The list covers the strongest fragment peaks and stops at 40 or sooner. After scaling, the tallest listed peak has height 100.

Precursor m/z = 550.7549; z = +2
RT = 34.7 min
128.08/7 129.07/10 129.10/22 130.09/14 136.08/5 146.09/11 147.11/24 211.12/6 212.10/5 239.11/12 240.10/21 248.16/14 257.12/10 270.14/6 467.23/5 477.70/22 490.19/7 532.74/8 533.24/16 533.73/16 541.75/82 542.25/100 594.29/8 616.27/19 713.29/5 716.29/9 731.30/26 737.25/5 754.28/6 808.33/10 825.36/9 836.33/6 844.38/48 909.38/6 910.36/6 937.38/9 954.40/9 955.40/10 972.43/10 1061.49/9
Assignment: QQLDSC[+57.0215]VTK with a sodium ion in place of a proton (+21.982 Da) (unlocalised)
Estimated confidence: good, 90%
From protein: Protein FAM136A (FAM136A, Q96C01); Position in protein: 105-113; Species: Homo sapiens; Neutral mass: 1099.495 Da
Labelled peaks:
128.08/7[n/a] 129.07/10[n/a] 129.10/22[y1-H2O] 130.09/14[y1-NH3] 136.08/5[n/a] 146.09/11[n/a] 147.11/24[y1] 211.12/6[n/a] 212.10/5[n/a] 239.11/12[b2-H2O] 240.10/21[b2-NH3] 248.16/14[y2] 257.12/10[b2] 270.14/6[n/a] 467.23/5[n/a] 477.70/22[n/a] 490.19/7[b4-NH3] 532.74/8[n/a] 533.24/16[n/a] 533.73/16[n/a] 541.75/82[parent-H2O 2+] 542.25/100[parent-NH3 2+] 594.29/8[y5] 616.27/19[n/a] 713.29/5[y6-H2O] 716.29/9[n/a] 731.30/26[y6] 737.25/5[b6-NH3] 754.28/6[b6] 808.33/10[n/a] 825.36/9[n/a] 836.33/6[b7-NH3] 844.38/48[y7] 909.38/6[n/a] 910.36/6[n/a] 937.38/9[b8-NH3] 954.40/9[b8] 955.40/10[b8 isotope] 972.43/10[n/a] 1061.49/9[n/a]

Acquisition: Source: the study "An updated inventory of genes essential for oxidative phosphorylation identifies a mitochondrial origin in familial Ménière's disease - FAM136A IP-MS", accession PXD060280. The sample is from Homo sapiens. The digest was prepared with trypsin. Mass spectrometer Orbitrap Exploris 480, fragmentation HCD.